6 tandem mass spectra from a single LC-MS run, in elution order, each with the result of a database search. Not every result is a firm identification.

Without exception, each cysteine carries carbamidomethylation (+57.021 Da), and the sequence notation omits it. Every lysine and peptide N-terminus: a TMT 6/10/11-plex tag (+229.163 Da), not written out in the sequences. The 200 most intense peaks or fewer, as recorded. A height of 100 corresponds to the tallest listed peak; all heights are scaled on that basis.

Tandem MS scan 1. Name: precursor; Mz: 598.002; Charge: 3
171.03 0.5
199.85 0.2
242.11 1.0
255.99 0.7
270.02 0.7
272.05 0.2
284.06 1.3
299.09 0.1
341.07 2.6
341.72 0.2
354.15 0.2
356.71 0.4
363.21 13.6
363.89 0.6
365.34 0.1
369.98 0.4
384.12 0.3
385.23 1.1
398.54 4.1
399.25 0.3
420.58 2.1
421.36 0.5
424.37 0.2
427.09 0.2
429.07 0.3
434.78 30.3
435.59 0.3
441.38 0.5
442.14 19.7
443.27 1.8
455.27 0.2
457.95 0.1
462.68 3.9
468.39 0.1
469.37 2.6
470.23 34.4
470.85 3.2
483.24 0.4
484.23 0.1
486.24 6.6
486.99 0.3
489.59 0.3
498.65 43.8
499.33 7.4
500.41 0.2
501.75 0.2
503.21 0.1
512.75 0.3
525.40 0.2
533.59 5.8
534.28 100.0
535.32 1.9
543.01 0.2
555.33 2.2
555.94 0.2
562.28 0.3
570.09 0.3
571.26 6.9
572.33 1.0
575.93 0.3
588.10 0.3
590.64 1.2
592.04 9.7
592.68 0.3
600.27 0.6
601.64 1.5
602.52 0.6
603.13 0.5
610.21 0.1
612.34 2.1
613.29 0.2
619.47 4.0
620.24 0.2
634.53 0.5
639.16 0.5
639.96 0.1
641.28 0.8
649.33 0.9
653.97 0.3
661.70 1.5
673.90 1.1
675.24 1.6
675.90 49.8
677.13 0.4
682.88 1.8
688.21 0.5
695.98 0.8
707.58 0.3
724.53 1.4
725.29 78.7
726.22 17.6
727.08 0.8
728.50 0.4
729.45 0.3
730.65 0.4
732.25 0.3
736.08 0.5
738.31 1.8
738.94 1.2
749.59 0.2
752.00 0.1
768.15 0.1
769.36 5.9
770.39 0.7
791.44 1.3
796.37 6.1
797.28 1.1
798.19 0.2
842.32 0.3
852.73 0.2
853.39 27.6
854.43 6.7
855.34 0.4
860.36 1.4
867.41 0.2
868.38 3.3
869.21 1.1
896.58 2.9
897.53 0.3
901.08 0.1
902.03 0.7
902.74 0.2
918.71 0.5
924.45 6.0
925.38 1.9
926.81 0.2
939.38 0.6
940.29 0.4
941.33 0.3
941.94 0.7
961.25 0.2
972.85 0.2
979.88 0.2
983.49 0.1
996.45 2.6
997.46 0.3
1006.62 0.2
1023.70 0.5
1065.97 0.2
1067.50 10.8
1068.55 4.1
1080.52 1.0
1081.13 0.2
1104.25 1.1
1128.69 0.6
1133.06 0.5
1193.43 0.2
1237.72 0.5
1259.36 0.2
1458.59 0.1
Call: GAAGLP(ox)GVAGAP(ox)GLP(ox)GPR
Est. probability: 0.65
Could also be: GAAGLP(ox)GVAGAP(ox)GLPGP(ox)R [0.10]
Fragment annotation (best match): 363.21 is y7^2+, 434.78 is b8^2+, 442.14 is y4, 443.27 is y4 M+1, 462.68 is y10^2+, 470.23 is b9^2+, 486.24 is b4, 498.65 is b10^2+, 534.28 is b11^2+, 555.33 is y5, 571.26 is a5, 592.04 is parent-H2O^3+, 612.34 is y6, 613.29 is y6 M+1, 619.47 is b13^2+, 675.90 is b14^2+, 725.29 is y7, 726.22 is y7 M+1, 769.36 is b7, 770.39 is b7 M+1, 796.37 is y8, 797.28 is y8 M+1, 853.39 is y9, 854.43 is y9 M+1, 868.38 is b8, 869.21 is b8 M+1, 924.45 is y10, 925.38 is y10 M+1, 996.45 is b10, 997.46 is b10 M+1, 1067.50 is b11, 1068.55 is b11 M+1

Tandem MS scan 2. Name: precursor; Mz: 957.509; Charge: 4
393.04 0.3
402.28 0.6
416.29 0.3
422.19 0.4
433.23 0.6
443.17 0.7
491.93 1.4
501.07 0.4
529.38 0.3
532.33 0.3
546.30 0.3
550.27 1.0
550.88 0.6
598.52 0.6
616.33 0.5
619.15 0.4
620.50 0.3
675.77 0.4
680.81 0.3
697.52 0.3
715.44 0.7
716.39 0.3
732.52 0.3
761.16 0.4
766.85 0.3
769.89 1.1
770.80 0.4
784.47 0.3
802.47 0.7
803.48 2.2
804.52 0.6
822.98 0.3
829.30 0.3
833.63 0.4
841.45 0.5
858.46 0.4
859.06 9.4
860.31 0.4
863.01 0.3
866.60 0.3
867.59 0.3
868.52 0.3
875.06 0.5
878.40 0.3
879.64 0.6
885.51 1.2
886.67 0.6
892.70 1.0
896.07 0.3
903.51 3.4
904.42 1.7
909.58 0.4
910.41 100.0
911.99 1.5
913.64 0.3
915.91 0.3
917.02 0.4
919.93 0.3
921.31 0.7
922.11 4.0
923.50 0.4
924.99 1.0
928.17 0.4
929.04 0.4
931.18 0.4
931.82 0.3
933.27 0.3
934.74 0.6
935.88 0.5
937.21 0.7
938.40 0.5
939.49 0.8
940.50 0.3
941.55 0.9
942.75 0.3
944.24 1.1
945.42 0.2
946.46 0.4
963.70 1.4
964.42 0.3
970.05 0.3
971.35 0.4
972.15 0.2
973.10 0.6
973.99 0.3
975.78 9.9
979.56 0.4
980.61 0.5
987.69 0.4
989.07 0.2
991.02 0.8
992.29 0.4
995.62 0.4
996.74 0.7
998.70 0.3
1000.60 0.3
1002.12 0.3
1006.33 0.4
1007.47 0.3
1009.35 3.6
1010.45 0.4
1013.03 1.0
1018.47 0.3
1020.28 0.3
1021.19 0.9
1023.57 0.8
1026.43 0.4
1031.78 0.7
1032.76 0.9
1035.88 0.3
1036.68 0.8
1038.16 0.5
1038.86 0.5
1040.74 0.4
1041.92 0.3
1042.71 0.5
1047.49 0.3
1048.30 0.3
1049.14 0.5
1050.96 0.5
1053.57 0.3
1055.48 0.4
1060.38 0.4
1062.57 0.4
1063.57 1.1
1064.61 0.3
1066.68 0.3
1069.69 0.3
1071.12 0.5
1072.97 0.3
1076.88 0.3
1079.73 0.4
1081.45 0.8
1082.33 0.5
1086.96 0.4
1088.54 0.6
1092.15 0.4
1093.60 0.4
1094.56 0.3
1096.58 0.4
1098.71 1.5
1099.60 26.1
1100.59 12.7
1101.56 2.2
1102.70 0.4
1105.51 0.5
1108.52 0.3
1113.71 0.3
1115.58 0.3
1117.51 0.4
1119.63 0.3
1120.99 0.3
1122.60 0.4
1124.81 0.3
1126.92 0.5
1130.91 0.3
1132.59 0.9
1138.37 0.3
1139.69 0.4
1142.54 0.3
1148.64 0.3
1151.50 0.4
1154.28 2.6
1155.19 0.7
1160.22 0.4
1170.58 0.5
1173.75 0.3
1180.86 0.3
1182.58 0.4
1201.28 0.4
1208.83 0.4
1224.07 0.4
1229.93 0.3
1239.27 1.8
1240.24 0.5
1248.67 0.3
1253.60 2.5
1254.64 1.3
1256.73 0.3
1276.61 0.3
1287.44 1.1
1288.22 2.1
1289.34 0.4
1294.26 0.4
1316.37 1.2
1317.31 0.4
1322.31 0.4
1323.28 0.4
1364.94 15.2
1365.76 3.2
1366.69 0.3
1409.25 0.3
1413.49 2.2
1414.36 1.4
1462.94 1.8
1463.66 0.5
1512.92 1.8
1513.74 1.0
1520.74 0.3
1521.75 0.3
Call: not identified

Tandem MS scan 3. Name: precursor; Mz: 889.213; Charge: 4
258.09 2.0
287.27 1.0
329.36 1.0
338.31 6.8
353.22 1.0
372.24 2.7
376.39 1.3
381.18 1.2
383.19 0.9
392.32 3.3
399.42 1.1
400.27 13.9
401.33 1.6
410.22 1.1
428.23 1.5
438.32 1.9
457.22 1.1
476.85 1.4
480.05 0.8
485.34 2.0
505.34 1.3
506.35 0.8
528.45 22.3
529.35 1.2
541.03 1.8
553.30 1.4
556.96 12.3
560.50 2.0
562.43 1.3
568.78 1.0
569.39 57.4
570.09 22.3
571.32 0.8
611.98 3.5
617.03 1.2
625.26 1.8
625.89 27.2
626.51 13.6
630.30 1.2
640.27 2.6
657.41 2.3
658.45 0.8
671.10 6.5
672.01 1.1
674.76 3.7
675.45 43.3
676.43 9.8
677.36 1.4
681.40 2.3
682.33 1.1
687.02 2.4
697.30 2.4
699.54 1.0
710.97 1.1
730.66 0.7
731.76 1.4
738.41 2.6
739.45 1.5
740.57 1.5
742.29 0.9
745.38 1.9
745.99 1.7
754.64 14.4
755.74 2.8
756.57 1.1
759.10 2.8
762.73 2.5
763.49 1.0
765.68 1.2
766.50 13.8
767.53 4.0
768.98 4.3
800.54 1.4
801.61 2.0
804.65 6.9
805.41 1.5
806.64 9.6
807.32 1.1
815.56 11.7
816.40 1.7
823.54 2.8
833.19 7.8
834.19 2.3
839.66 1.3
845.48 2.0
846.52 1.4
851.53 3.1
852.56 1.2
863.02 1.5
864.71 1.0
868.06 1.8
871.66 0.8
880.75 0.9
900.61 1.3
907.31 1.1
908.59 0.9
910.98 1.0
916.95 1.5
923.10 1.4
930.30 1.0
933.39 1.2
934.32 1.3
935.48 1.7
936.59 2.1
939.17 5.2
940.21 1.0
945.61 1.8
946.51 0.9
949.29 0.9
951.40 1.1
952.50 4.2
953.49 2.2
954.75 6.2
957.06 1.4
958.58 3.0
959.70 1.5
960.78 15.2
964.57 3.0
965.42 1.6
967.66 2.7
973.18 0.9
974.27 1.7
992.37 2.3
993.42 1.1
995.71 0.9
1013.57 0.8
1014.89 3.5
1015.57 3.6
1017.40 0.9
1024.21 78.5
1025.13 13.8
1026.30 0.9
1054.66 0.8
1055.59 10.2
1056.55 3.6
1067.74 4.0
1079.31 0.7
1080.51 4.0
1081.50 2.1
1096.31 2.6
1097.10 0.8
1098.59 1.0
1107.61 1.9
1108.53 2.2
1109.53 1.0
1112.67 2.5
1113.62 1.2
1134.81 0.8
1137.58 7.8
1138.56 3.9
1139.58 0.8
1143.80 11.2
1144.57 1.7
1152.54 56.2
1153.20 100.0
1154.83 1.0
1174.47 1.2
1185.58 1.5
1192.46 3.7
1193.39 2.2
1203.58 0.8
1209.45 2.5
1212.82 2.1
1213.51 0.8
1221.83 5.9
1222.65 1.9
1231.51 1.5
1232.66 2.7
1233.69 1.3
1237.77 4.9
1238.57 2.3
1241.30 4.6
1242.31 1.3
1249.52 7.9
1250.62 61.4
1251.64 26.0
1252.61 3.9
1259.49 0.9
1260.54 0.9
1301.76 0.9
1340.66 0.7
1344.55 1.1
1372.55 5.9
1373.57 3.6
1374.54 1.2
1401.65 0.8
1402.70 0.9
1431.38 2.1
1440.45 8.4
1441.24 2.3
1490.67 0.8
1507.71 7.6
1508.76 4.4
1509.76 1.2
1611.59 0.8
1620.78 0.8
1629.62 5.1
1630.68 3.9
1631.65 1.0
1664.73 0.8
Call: GIP(ox)GPVGEQGLP(ox)GSP(ox)GPDGPP(ox)GPM(ox)GP(ox)P(ox)GLPGLK
Est. probability: 0.30
Could also be: GIP(ox)GPVGEQGLP(ox)GSP(ox)GPDGPP(ox)GP(ox)M(ox)GPP(ox)GLPGLK [0.25]; GIP(ox)GPVGEQGLP(ox)GSP(ox)GPDGPP(ox)GP(ox)MGP(ox)P(ox)GLPGLK [0.10]
Fragment annotation (best match): 372.24 is a2, 400.27 is b2, 401.33 is b2 M+1, 528.45 is y3-H2O, 529.35 is y3-H2O M+1, 569.39 is b10^2+, 570.09 is b4, 625.89 is b11^2+, 754.64 is b14^2+, 766.50 is b6, 767.53 is b6 M+1, 823.54 is b7, 939.17 is y17^2+, 952.50 is b8, 953.49 is b8 M+1, 967.66 is y18^2+, 1024.21 is y19^2+, 1067.74 is y20^2+, 1080.51 is b9, 1081.50 is b9 M+1, 1137.58 is b10, 1138.56 is b10 M+1, 1143.80 is y22-H2O^2+, 1152.54 is y22^2+, 1232.66 is b11-H2O, 1233.69 is b11-H2O M+1, 1237.77 is y24^2+, 1250.62 is b11, 1251.64 is b11 M+1, 1507.71 is b14, 1508.76 is b14 M+1

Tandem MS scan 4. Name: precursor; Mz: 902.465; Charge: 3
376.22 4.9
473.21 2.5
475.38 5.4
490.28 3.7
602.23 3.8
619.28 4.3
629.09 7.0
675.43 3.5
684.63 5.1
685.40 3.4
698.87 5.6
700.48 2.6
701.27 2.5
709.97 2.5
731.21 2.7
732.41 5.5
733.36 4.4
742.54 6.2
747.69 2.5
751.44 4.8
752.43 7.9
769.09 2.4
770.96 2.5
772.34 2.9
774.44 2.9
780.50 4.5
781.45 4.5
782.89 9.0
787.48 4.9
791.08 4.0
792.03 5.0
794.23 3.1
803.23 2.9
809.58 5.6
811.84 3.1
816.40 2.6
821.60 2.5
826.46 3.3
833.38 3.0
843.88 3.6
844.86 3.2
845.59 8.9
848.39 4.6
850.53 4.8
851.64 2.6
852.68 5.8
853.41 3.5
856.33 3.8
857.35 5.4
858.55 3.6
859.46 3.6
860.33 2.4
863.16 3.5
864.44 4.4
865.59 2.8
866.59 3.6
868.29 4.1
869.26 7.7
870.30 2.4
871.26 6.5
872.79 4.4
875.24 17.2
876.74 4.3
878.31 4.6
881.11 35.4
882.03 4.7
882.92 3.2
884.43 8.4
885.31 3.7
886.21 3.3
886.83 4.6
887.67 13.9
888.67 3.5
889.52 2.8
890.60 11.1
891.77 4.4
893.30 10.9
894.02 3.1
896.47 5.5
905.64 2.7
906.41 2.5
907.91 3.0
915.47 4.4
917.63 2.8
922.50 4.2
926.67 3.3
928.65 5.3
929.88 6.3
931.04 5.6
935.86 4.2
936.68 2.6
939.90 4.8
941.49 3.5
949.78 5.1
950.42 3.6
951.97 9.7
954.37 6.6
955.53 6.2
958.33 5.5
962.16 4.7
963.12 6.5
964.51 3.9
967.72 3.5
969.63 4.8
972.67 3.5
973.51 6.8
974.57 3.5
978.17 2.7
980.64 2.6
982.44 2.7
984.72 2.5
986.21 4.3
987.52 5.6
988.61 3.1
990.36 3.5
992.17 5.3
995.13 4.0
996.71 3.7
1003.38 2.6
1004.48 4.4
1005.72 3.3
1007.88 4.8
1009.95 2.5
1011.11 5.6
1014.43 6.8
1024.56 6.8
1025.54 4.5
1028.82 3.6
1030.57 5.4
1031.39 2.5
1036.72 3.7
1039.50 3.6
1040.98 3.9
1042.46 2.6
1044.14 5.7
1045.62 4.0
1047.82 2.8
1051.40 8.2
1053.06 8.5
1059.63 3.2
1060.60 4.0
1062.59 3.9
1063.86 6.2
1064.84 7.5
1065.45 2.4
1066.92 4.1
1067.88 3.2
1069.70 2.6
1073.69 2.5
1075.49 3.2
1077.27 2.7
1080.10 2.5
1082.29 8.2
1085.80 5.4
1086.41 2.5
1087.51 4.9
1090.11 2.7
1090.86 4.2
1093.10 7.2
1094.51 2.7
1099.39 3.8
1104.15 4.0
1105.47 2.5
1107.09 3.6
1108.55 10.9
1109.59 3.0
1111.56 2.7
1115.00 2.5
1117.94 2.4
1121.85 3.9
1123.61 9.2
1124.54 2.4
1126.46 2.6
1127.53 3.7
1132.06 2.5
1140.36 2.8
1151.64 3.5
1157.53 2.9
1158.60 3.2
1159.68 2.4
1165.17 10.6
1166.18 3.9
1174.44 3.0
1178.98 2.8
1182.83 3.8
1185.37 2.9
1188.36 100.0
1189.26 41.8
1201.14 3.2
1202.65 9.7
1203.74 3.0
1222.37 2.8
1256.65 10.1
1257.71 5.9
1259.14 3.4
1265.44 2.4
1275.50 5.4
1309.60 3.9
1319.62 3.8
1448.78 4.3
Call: QTWTVQNN(deam)GHSVM(ox)MLLENK
Est. probability: 0.65
Could also be: QTWTVQN(deam)NGHSVMM(ox)LLENK [0.30]
Fragment annotation (best match): 782.89 is b12-H2O^2+, 845.59 is y5, 1108.55 is b17^2+, 1123.61 is y7, 1124.54 is y7 M+1, 1202.65 is b8, 1203.74 is b8 M+1

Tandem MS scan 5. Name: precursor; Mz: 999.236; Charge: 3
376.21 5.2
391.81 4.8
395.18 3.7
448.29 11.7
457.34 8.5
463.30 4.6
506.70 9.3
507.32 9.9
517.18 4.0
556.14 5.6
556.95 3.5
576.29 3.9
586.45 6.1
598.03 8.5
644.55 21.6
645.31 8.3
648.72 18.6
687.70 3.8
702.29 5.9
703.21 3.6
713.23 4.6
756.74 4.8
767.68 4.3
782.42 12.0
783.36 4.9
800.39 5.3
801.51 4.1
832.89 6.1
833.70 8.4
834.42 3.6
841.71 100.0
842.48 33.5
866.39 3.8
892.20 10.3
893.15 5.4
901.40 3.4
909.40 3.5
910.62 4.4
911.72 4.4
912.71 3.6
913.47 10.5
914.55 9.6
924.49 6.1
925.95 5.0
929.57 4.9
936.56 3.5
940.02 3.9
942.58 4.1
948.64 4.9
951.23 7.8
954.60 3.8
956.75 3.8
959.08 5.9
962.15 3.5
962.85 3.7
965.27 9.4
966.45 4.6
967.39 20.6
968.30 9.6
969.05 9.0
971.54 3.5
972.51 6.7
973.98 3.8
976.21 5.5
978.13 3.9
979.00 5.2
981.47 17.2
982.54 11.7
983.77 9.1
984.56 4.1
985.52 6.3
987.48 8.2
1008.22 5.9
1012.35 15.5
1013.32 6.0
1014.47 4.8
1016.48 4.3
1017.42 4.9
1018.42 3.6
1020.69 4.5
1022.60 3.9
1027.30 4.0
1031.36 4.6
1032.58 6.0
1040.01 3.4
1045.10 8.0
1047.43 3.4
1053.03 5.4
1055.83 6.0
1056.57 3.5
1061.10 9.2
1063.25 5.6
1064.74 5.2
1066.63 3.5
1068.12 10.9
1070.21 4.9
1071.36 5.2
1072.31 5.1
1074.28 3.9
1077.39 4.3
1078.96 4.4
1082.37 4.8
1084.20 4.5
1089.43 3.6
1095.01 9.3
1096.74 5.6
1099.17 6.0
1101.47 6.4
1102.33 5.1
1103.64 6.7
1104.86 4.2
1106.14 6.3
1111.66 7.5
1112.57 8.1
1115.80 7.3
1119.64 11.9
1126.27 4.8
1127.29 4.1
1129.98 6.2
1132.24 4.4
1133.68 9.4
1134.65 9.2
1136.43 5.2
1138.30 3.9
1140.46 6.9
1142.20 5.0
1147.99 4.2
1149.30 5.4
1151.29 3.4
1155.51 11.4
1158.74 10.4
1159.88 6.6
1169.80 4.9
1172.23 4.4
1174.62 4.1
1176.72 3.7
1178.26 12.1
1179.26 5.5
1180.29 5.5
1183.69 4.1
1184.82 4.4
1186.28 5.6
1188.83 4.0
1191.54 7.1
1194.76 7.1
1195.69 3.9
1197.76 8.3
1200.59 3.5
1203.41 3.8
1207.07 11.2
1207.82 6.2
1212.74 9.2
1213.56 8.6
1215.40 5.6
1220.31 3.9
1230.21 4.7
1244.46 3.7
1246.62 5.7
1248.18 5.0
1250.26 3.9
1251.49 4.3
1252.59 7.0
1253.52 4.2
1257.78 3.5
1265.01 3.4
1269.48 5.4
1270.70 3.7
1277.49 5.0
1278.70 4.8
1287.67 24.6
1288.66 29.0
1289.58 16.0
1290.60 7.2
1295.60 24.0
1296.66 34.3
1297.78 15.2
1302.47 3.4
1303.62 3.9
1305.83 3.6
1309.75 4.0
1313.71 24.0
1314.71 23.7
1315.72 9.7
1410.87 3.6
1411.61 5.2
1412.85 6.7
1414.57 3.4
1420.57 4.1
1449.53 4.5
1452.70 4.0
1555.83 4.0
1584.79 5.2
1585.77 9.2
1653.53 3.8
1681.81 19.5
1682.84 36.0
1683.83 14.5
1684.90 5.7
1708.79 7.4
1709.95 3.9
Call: EGTPVSIVVTTPPEAPPALGTLHVVQR selected as M+1
Est. probability: 0.90
Fragment annotation: 457.34 is b7^2+, 517.18 is b3, 644.55 is y12^2+, 713.23 is b5, 782.42 is b6-H2O, 783.36 is b6-H2O M+1, 800.39 is b6, 841.71 is y16^2+, 892.20 is y17^2+, 909.40 is y8, 913.47 is b7, 987.48 is b18^2+, 1012.35 is b8, 1013.32 is b8 M+1, 1022.60 is y9, 1111.66 is b9, 1212.74 is b10, 1213.56 is b10 M+1, 1287.67 is y12, 1295.60 is b11-H2O, 1313.71 is b11, 1314.71 is b11 M+1, 1584.79 is y15, 1681.81 is y16

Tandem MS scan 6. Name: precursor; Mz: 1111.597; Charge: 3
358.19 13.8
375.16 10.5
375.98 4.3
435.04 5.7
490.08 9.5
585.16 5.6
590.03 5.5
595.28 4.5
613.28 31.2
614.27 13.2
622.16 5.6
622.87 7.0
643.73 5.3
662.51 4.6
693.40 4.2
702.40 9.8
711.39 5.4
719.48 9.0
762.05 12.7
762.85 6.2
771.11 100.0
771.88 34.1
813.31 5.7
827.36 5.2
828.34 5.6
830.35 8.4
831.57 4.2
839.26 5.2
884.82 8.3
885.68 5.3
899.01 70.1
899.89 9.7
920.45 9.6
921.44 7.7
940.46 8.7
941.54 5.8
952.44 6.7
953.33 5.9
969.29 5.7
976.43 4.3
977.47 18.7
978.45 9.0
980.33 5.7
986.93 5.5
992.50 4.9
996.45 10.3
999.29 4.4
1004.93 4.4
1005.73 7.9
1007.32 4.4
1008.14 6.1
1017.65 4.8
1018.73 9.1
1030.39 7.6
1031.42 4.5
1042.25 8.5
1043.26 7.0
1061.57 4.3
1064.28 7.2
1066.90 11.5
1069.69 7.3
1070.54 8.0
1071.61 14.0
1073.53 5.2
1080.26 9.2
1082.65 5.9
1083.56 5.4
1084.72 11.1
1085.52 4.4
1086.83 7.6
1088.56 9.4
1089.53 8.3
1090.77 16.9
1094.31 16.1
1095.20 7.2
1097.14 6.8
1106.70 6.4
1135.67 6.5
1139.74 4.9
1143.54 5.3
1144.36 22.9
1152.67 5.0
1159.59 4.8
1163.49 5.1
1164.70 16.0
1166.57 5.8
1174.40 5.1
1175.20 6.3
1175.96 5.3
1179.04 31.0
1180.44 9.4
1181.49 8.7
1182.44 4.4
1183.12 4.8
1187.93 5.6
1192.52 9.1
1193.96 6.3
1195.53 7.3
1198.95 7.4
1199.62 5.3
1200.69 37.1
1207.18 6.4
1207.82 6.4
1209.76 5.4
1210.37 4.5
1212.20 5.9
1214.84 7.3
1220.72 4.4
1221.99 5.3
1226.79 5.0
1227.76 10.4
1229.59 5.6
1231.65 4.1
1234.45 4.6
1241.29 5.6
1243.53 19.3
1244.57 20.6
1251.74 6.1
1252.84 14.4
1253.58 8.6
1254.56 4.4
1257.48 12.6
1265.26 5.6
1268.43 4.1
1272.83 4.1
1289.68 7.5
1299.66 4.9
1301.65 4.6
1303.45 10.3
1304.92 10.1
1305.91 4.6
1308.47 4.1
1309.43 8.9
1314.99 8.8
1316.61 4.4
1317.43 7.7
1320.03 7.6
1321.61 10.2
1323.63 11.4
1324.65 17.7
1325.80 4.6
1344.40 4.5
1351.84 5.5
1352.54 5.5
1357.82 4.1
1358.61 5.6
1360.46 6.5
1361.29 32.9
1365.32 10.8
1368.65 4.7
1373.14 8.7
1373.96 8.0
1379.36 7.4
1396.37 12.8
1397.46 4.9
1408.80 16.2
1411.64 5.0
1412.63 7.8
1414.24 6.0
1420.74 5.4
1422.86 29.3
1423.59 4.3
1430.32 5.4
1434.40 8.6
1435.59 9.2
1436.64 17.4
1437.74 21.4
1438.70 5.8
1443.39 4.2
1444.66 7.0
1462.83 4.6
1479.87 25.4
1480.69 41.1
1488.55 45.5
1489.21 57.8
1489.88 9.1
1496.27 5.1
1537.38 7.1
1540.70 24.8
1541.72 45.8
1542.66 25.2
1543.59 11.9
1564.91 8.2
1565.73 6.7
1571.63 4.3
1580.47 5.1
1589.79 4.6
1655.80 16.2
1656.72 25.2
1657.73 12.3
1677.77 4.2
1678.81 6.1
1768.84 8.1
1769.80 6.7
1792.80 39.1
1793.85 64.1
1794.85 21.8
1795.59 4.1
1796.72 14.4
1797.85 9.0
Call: QPGTPPLSSTQLQIDPSLHEFQLVDLSR
Est. probability: 0.99
Fragment annotation: 358.19 is b1, 375.16 is y3, 490.08 is y4, 595.28 is b4-H2O, 613.28 is b4, 614.27 is b4 M+1, 702.40 is y6, 771.11 is y13^2+, 828.34 is y14^2+, 830.35 is y7, 884.82 is y15^2+, 920.45 is b7, 977.47 is y8, 978.45 is y8 M+1, 996.45 is y17-H2O^2+, 1163.49 is y20^2+, 1179.04 is b20^2+, 1195.53 is b10, 1243.53 is y10, 1323.63 is b11, 1373.14 is b23^2+, 1436.64 is b12, 1479.87 is b25^2+, 1488.55 is y27^2+, 1540.70 is y13, 1564.91 is b13, 1565.73 is b13 M+1, 1655.80 is y14, 1677.77 is b14, 1768.84 is y15, 1769.80 is y15 M+1, 1792.80 is b15

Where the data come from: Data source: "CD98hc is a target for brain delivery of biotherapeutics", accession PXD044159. This sample is of Homo sapiens origin. Digestion of the proteins employed trypsin. The instrument was Orbitrap Fusion, and the fragmentation method was CID. MS2 resolution: low (0.5 m/z tolerance).